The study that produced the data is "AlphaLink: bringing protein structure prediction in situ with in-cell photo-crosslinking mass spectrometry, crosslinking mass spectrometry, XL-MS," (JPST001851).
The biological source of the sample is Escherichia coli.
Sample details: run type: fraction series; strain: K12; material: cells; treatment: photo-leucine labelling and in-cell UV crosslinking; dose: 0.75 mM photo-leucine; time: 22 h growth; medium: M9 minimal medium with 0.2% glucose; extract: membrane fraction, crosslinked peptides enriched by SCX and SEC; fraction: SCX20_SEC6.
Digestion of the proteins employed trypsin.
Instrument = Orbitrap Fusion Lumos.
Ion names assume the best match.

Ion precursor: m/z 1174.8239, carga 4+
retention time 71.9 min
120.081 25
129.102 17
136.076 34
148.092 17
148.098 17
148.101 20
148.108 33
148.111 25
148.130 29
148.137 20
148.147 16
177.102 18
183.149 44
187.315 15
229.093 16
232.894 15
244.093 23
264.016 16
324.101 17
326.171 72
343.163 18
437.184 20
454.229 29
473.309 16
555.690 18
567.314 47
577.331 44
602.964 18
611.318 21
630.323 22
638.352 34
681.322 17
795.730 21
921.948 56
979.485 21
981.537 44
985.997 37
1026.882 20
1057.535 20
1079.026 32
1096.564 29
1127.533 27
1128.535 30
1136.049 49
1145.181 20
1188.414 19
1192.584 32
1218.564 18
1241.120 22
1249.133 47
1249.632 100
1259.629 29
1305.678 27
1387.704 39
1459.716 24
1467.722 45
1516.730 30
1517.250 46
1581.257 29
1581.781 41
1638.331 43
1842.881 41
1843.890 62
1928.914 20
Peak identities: 120.081 (immonium F), 136.076 (immonium Y), 177.102 (a2), 244.093 (internal DQ), 324.101 (internal C(cam)Y), 326.171 (internal PID), 437.184 (internal C(cam)YI), 454.229 (internal PIDQ), 567.314 (internal PIDQL), 577.331 (y5), 630.323 (y10²⁺), 638.352 (internal PIDQLA), 921.948 (y15²⁺), 981.537 (y8), 985.997 (y16²⁺), 1079.026 (y18²⁺), 1096.564 (y9), 1127.533 (b11-H2O), 1128.535 (b11-H2O 13C), 1136.049 (y19²⁺), 1192.584 (y20²⁺), 1249.133 (y21²⁺), 1249.632 (y21²⁺ 13C), 1259.629 (y10), 1305.678 (y22²⁺), 1467.722 (b26-NH3²⁺), 1516.730 (y12), 1581.781 (b28-H2O²⁺), 1842.881 (y15), 1843.890 (y15 13C)
Peptide call: GFPIDQLATDSNYLEVC(cam)YILLNGEKPTQEQYDEFKTTVTR (90%)
PTMs: carbamidomethylation on C17; Molecular formula: C209H319N51O70S; Monoisotopic mass: 4695.2691 Da; Error: -0.5 ppm; From protein: Citrate synthase (gltA, P0ABH7); Position in protein: 71-110; Species: Escherichia coli